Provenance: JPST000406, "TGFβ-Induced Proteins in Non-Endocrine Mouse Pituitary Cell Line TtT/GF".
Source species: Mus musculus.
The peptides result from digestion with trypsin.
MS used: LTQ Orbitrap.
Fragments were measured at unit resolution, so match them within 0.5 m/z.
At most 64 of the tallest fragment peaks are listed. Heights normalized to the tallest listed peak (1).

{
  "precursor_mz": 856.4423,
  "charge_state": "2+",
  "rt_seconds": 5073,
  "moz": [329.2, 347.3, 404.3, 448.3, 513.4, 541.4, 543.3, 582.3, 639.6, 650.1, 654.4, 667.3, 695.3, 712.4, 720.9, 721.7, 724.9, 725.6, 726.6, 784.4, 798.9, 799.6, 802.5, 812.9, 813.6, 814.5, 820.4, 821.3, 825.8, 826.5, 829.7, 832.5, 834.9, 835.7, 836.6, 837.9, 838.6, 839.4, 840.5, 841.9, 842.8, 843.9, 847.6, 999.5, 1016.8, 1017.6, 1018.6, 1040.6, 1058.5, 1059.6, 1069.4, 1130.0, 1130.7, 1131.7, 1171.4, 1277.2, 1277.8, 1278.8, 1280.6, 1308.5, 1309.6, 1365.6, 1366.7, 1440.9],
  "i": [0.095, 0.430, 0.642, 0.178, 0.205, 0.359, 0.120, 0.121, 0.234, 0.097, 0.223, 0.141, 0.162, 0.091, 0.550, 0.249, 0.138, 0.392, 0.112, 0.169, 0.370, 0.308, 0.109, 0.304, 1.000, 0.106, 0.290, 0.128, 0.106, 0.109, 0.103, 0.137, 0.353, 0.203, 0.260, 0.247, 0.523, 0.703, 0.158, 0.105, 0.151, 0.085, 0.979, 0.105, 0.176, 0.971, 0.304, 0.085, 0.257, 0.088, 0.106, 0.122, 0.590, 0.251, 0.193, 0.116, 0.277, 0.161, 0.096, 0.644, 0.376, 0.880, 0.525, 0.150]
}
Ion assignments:
847.6: parent-H2O²⁺
1017.6: y9
1365.6: b12
1308.5: b11
404.3: y4
1130.7: y10
720.9: y12²⁺
1366.7: b12 13C
347.3: y3
725.6: y7
1309.6: b11 13C
798.9: y14²⁺
541.4: y5
1018.6: y9 13C
1277.8: y11
1058.5: b9
1131.7: y10 13C
639.6: y11²⁺
654.4: y6
695.3: b6
1278.8: y11 13C
1440.9: y12
667.3: a6
582.3: b5
726.6: y7 13C
329.2: y3-H2O
1059.6: b9 13C
1040.6: b9-H2O
Sequence: DGVYFLYEALHGPPK[+6.0201]
Est. probability: 99%
PTMs: a heavy SILAC label on K15 | Formula: C76[13C]6H116N18O22 | Calculated monoisotopic mass: 1710.8713 Da | Error: -0.7 ppm | Intensity explained: 58% | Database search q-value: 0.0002 | Species: Mus musculus